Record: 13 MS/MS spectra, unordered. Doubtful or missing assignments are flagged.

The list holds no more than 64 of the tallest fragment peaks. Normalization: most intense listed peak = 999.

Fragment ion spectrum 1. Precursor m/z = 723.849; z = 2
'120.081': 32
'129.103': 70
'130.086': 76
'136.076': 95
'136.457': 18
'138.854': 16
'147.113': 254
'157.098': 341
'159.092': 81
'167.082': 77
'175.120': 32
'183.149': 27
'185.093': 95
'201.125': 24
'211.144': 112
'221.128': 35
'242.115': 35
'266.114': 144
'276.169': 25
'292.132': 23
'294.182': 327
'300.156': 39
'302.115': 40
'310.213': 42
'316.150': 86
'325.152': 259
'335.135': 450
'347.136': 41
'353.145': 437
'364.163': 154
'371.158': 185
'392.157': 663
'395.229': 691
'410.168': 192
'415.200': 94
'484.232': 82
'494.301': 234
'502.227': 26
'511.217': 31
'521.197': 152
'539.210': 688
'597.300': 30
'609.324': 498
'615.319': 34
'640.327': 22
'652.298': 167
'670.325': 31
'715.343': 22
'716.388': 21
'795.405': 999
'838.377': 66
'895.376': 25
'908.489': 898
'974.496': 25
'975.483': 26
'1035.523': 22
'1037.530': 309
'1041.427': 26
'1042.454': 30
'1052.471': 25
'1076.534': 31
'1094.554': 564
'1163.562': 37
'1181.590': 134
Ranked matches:
1) [Gln->pyro-Glu]-QGPSGELWDVTFK, near certain
Mods: cyclisation to pyroglutamate on the N-terminus
Cleavages seen: 10 of 12
Fragment annotation:
147.11	y1
294.18	y2
395.23	y3
494.30	y4
609.32	y5
795.41	y6
908.49	y7
1037.53	y8
1094.55	y9
1181.59	y10
266.11	b3
353.15	b4
410.17	b5
539.21	b6
652.30	b7
838.38	b8
1052.47	b10
129.10	y1-H2O
130.09	y1-NH3
276.17	y2-H2O
1076.53	y9-H2O
1163.56	y10-H2O
335.14	b4-H2O
392.16	b5-H2O
521.20	b6-H2O
325.15	a4
511.22	a6
715.34	precursor-NH3++
157.10	internal PS-CO
167.08	internal PS-H2O
185.09	internal PS
201.13	internal VT
242.12	internal GPS
300.16	internal GEL
302.12	internal WD
316.15	internal DVT
371.16	internal PSGE
415.20	internal LWD
502.23	internal WDVT
670.33	internal PSGELW
120.08	imm(F)
159.09	imm(W)

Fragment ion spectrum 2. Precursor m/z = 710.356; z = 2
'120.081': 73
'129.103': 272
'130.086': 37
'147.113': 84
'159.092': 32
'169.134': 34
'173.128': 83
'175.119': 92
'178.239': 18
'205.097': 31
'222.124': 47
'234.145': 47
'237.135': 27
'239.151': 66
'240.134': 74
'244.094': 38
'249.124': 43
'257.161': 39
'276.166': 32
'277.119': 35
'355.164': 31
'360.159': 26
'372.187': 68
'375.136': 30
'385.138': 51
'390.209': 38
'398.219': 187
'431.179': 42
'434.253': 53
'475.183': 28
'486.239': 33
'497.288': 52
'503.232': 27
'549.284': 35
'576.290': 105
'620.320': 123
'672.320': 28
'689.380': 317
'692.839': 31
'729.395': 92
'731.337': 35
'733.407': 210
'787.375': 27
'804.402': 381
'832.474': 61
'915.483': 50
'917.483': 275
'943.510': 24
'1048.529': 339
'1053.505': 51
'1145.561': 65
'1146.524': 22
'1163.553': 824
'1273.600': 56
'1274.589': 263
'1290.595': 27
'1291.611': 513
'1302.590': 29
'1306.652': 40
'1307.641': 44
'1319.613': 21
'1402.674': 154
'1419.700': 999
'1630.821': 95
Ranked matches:
1) KQDMIDLWNTR, near certain
Mods: none
Cleavages seen: 10 of 10
Fragment annotation:
175.12	y1
276.17	y2
390.21	y3
576.29	y4
689.38	y5
804.40	y6
917.48	y7
1048.53	y8
1163.55	y9
1291.61	y10
257.16	b2
372.19	b3
503.23	b4
731.34	b6
787.38	y6-NH3
1146.52	y9-NH3
1273.60	y10-H2O
1274.59	y10-NH3
239.15	b2-H2O
240.13	b2-NH3
355.16	b3-NH3
1419.70	precursor
244.09	internal QD
360.16	internal DMI
375.14	internal QDM
475.18	internal DMID
159.09	imm(W)

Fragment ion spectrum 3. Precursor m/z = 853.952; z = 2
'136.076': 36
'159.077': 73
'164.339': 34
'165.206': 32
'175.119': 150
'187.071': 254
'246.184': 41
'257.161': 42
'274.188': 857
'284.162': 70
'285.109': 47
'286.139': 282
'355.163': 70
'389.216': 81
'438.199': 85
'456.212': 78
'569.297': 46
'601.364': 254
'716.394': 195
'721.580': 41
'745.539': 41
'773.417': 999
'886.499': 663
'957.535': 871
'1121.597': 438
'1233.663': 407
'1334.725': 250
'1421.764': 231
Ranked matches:
1) DAVSTLYAIGDLVDVR, near certain
Mods: none
Cleavages seen: 11 of 15
Fragment annotation:
175.12	y1
274.19	y2
389.22	y3
601.36	y5
716.39	y6
773.42	y7
886.50	y8
957.54	y9
1334.73	y12
1421.76	y13
187.07	b2
286.14	b3
257.16	y2-NH3
355.16	b4-H2O
456.21	b5-H2O
569.30	b6-H2O
159.08	a2
136.08	imm(Y)

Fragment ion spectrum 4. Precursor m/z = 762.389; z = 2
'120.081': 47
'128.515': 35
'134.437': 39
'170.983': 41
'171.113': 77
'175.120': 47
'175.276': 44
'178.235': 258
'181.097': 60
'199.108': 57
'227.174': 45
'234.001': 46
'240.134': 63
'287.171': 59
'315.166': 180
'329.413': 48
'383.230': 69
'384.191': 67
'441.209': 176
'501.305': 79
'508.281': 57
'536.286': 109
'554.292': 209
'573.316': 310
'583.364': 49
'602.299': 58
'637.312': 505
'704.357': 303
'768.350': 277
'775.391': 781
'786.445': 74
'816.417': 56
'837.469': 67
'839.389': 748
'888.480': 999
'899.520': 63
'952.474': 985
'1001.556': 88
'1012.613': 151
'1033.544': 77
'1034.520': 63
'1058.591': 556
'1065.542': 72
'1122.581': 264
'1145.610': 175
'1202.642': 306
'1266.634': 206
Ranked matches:
1) GSLGSGILAMPM[Oxidation]AFR, near certain
Mods: oxidation on M12
Cleavages seen: 8 of 14
Fragment annotation:
175.12	y1
637.31	y5
768.35	y6
839.39	y7
952.47	y8
1122.58	y10
1266.63	y12
315.17	b4
573.32	y5-CH4SO
704.36	y6-CH4SO
775.39	y7-CH4SO
888.48	y8-CH4SO
1001.56	y9-CH4SO
1145.61	y11-CH4SO
240.13	b3-H2O
384.19	b5-H2O
441.21	b6-H2O
554.29	b7-H2O
287.17	a4
171.11	internal LG
227.17	internal IL
120.08	imm(F)

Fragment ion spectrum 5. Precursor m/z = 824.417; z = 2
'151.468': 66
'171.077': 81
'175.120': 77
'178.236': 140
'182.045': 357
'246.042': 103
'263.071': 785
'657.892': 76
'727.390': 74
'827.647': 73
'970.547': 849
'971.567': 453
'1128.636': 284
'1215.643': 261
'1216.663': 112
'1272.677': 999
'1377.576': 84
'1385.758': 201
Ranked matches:
1) DM[Oxidation]LGSGTPLEEITLR, very likely
Mods: oxidation on M2
Cleavages seen: 6 of 14
Fragment annotation:
175.12	y1
970.55	y8
1128.64	y10
1215.64	y11
1272.68	y12
1385.76	y13
263.07	b2

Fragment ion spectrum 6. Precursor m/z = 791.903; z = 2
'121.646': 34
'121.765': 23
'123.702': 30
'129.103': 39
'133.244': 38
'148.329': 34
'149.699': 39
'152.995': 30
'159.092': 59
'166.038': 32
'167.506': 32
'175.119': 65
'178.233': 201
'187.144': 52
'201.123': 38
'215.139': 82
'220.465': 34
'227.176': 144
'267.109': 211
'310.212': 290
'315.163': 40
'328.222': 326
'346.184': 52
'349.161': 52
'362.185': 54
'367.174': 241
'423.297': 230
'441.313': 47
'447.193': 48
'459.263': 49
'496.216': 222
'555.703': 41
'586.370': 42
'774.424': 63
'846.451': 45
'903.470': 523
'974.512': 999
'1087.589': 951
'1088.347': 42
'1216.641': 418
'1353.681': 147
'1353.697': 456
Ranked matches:
1) TQHEIAGMENLALR, near certain
Mods: none
Cleavages seen: 8 of 13
Fragment annotation:
175.12	y1
586.37	y5
846.45	y7
903.47	y8
974.51	y9
1087.59	y10
1216.64	y11
1353.70	y12
367.17	b3
496.22	b4
349.16	b3-H2O
267.11	internal HE

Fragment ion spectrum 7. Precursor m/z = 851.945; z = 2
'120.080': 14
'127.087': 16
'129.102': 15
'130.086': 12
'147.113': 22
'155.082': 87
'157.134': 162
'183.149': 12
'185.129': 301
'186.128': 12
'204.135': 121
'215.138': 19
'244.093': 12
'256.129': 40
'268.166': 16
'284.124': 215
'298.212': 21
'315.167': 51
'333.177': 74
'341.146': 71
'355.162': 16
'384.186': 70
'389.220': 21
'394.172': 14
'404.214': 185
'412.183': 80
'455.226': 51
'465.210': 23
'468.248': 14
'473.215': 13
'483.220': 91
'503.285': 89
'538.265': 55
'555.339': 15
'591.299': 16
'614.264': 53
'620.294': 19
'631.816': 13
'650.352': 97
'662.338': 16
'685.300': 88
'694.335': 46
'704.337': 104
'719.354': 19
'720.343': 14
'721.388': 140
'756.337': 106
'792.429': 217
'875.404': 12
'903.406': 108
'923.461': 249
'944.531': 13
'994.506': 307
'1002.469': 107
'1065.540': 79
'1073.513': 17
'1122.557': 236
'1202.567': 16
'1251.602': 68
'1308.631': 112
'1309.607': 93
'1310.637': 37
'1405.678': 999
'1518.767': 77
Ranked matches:
1) ALLPGEGAAMAAFVAEGK, near certain
Mods: none
Cleavages seen: 16 of 17
Fragment annotation:
147.11	y1
204.14	y2
333.18	y3
404.21	y4
503.29	y5
650.35	y6
721.39	y7
792.43	y8
923.46	y9
994.51	y10
1065.54	y11
1122.56	y12
1251.60	y13
1308.63	y14
1405.68	y15
1518.77	y16
185.13	b2
298.21	b3
129.10	y1-H2O
130.09	y1-NH3
315.17	y3-H2O
694.34	y15-H2O++
157.13	a2
127.09	internal PG-CO
155.08	internal PG
244.09	internal GEG
268.17	internal LPG
284.12	internal PGE
341.15	internal PGEG
389.22	internal AAFV
412.18	internal PGEGA
483.22	internal PGEGAA
120.08	imm(F)

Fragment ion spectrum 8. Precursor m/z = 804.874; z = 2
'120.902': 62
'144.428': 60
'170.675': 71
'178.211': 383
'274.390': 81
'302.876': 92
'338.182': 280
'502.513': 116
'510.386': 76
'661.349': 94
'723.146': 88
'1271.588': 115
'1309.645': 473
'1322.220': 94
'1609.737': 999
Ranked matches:
1) SPDQNYSRPPEYR, toss-up
Fragment annotation:
338.18	y2
1309.65	y10
1271.59	b11

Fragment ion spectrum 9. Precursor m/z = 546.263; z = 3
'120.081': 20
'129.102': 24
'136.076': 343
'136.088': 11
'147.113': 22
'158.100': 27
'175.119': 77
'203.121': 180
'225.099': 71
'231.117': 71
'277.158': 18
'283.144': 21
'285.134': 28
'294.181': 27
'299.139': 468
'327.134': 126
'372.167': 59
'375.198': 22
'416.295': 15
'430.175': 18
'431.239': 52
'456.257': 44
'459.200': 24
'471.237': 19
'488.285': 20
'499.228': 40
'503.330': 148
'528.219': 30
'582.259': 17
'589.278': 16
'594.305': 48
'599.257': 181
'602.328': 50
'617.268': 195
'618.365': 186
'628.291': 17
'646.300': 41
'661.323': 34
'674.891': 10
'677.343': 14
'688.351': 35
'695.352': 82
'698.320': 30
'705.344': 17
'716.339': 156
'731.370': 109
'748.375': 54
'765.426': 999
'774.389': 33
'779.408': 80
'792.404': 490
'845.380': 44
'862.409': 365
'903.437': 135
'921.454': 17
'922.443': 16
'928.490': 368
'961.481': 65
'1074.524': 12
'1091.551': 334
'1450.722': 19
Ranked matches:
1) SHFSSAVEPTYHFK, near certain
Mods: none
Cleavages seen: 12 of 13
Fragment annotation:
147.11	y1
294.18	y2
431.24	y3
594.31	y4
695.35	y5
792.40	y6
921.45	y7
1091.55	y9
225.10	b2
372.17	b3
459.20	b4
617.27	b6
716.34	b7
845.38	b8
129.10	y1-H2O
277.16	y2-NH3
677.34	y5-H2O
774.39	y6-H2O
903.44	y7-H2O
1074.52	y9-NH3
528.22	b5-H2O
599.26	b6-H2O
698.32	b7-H2O
589.28	a6
499.23	internal PTYH
646.30	internal PTYHF
120.08	imm(F)
136.08	imm(Y)

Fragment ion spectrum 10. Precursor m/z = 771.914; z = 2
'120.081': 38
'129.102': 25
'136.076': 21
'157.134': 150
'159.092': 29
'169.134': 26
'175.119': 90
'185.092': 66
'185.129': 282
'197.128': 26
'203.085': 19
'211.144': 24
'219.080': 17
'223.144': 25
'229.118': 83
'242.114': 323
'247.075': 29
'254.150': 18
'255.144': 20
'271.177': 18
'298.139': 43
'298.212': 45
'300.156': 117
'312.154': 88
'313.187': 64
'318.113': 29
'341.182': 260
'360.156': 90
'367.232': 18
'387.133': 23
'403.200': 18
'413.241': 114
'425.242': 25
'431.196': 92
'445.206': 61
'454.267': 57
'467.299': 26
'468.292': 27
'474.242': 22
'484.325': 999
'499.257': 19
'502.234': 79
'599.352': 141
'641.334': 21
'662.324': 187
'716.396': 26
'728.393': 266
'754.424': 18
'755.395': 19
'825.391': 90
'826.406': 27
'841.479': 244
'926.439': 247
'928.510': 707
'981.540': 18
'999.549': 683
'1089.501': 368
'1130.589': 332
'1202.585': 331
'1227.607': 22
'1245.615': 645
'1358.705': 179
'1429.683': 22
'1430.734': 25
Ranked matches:
1) LAIDMASLEDPVLR, near certain
Mods: none
Cleavages seen: 10 of 13
Fragment annotation:
175.12	y1
484.33	y4
599.35	y5
728.39	y6
841.48	y7
928.51	y8
999.55	y9
1130.59	y10
1245.62	y11
1358.71	y12
185.13	b2
298.21	b3
413.24	b4
271.18	y2-NH3
467.30	y4-NH3
981.54	y9-H2O
1227.61	y11-H2O
157.13	a2
169.13	internal PV-CO
197.13	internal PV
203.09	internal MA
219.08	internal DM-CO
229.12	internal ID
247.08	internal DM
300.16	internal AID
312.15	internal DPV
318.11	internal DMA
403.20	internal MASL
425.24	internal DPVL
431.20	internal AIDM

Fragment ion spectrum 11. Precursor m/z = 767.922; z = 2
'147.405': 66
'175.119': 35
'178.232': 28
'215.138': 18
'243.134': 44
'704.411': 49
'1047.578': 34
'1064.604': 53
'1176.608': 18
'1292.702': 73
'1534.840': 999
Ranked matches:
1) IEVEGFRPGLYVR, very likely
Mods: none
Cleavages seen: 4 of 12
Fragment annotation:
175.12	y1
704.41	y6
1064.60	y9
1292.70	y11
243.13	b2
1047.58	y9-NH3
1176.61	y10-NH3
215.14	a2
1534.84	precursor

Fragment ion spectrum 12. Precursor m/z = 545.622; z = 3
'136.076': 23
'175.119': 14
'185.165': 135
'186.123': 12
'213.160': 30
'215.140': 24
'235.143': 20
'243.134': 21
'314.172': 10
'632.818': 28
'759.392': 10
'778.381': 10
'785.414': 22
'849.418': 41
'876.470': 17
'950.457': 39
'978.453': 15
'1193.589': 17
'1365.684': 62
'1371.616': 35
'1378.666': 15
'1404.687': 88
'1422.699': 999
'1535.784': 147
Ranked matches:
1) VIGTASRPETEAFTR, near certain
Mods: none
Cleavages seen: 7 of 14
Fragment annotation:
175.12	y1
950.46	y8
1193.59	y10
632.82	y11++
1365.68	y12
1422.70	y13
1535.78	y14
213.16	b2
1404.69	y13-H2O
759.39	y14-H2O++
185.17	a2

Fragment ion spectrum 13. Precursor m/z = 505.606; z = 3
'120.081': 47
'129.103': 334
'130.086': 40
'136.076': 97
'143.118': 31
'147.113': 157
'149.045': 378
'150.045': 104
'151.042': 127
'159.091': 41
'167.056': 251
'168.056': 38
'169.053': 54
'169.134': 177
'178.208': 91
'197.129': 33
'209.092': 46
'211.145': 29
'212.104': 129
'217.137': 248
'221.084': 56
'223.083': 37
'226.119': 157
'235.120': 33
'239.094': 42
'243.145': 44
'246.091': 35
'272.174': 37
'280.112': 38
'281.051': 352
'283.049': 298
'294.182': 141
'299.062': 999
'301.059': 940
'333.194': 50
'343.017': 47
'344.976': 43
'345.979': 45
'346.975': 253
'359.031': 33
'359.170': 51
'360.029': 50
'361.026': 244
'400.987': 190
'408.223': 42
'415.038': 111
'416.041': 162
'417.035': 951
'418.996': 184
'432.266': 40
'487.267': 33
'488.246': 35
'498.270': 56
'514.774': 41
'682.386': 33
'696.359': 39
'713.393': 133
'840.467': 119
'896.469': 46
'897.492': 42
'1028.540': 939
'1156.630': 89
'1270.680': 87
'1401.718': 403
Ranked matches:
1) IMNKPEQLEVWK, near certain
Mods: none
Cleavages seen: 7 of 11
Fragment annotation:
147.11	y1
333.19	y2
432.27	y3
1028.54	y8
514.77	y8++
1156.63	y9
1270.68	y10
1401.72	y11
359.17	b3
487.27	b4
129.10	y1-H2O
130.09	y1-NH3
217.14	a2
696.36	internal PEQLEV
159.09	imm(W)

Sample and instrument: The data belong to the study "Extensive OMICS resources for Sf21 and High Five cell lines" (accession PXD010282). The study covers Spodoptera frugiperda and Trichoplusia ni. The proteins had been digested by trypsin. Multiply charged fragments may be listed at their singly charged m/z, since the data were charge-deconvoluted.